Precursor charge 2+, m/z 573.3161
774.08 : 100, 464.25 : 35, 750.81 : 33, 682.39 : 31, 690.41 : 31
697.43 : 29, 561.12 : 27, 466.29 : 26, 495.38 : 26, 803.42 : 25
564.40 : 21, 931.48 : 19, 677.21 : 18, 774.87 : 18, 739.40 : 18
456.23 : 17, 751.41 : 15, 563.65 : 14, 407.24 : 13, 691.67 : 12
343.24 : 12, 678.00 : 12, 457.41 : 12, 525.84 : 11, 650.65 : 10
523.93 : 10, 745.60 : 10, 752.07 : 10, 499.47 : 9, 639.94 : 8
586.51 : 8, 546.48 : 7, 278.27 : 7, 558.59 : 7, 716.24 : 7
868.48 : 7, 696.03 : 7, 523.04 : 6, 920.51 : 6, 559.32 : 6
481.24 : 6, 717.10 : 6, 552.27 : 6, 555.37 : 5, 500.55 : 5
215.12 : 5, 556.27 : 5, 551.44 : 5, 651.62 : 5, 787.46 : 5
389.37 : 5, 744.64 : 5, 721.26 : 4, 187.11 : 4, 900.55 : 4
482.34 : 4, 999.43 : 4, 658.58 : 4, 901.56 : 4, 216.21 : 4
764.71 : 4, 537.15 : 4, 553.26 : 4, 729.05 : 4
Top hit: DVQILIGEMK - 0.99
Chemical formula: C50H88N12O16S | Calculated mass: 1144.6162 Da | Precursor mass error: +1.3 ppm | Share of listed intensity explained: 36% | Backbone bonds with an ion: 7 of 9 | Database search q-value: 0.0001 | Source protein: Formin-binding protein 1-like protein (A0A8W8KZG0) | Precursor neutral mass: 1144.618 Da | Stretches of unproven order: D1-V2
Peak labels: 187.11 (a2) | 215.12 (b2) | 278.27 (y2) | 343.24 (b3) | 407.24 (y3) | 456.23 (b4) | 464.25 (y4) | 466.29 (y8^2+) | 551.44 (b5-H2O) | 552.27 (b5-NH3) | 559.32 (y5-H2O) | 564.40 (prec-H2O^2+) | 682.39 (b6) | 690.41 (y6) | 739.40 (b7) | 803.42 (y7) | 868.48 (b8) | 931.48 (y8) | 999.43 (b9)

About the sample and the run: The material is from Magallana gigas. Experimental condition: material: gill mitochondria; extract: phosphoprotein-enriched mitochondrial proteins. Protein cleavage by trypsin. MS2 resolution: low (0.5 m/z tolerance).